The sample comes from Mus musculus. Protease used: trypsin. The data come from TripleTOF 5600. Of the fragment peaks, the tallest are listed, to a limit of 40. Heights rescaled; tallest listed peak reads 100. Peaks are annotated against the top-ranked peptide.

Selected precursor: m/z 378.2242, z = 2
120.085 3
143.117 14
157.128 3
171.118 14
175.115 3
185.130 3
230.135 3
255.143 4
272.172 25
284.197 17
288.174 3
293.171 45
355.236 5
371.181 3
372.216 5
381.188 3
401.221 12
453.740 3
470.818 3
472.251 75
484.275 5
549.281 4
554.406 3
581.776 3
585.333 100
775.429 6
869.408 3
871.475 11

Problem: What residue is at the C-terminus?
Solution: The residue is arginine (R).

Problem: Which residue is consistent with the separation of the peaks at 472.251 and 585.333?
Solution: Subtraction gives 113.082, which matches the residue mass of leucine or isoleucine (L/I) (113.084).

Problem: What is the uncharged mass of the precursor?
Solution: Evaluating 2 × (m/z − 1.00728) gives 754.434 Da.

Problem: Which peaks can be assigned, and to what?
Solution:
y5 585.33
y4 472.25
y5^2 293.17
y2 272.17
b3 284.20
a2 143.12
b4 355.24
b5 484.28
y2-17 255.14
internal-LA 185.13

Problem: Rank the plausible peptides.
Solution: GLLAEPR, probability 0.98

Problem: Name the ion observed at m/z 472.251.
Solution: The annotation at m/z 472.251 is y4, which stands for the last 4 residues (AEPR), charge 1+.

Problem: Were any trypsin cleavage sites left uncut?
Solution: Count: 0.

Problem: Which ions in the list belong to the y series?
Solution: y2, y4 and y5.